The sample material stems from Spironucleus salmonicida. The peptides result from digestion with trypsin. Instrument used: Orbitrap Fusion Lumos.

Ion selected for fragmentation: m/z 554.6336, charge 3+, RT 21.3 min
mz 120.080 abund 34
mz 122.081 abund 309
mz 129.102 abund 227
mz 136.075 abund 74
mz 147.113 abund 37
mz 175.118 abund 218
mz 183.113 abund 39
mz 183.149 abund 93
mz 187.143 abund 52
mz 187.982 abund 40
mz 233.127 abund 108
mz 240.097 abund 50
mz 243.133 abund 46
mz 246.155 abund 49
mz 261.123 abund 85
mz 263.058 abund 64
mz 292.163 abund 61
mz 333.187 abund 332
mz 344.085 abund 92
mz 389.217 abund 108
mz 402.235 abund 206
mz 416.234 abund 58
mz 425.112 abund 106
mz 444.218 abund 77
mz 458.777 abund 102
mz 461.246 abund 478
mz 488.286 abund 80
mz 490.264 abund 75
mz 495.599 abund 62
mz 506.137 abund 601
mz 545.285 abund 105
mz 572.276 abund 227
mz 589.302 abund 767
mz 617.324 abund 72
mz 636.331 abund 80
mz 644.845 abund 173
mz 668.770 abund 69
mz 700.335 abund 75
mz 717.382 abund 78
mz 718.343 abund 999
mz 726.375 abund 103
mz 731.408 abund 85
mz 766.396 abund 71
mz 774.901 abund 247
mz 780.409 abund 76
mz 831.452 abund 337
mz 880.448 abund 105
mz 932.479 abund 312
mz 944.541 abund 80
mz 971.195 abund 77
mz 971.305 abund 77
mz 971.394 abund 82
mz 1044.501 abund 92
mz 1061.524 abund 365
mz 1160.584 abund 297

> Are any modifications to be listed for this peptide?
None to report.

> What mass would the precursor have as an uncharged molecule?
1660.879 Da [(m/z − 1.00728) × 3].

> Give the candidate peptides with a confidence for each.
1) LPYKVETIEQQSAR (prob. 0.99)

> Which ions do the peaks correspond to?
175.118  y1
246.155  y2
333.187  y3
461.246  y4
589.302  y5
718.343  y6
932.479  y8
1061.524  y9
1160.584  y10
644.845  y11^2
726.375  y12^2
774.901  y13^2
831.452  b7
416.234  b7^2
944.541  b8
444.218  y4-NH3
572.276  y5-NH3
700.335  y6-H2O
1044.501  y9-NH3
636.331  y11-NH3^2
766.396  y13-NH3^2
183.149  a2
233.127  internal PY-CO
243.133  internal IE
261.123  internal PY
292.163  internal YK
389.217  internal PYK
488.286  internal PYKV
617.324  internal PYKVE
136.075  Imm-Y

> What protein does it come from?
Malate dehydrogenase (SS50377_19181, K7R1I6), residues 28 to 41.

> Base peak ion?
m/z 718.343, ion y6, the last 6 residues (EQQSAR), charge 1+.

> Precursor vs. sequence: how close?
Error in ppm: +0.3 (calculated m/z 554.6334).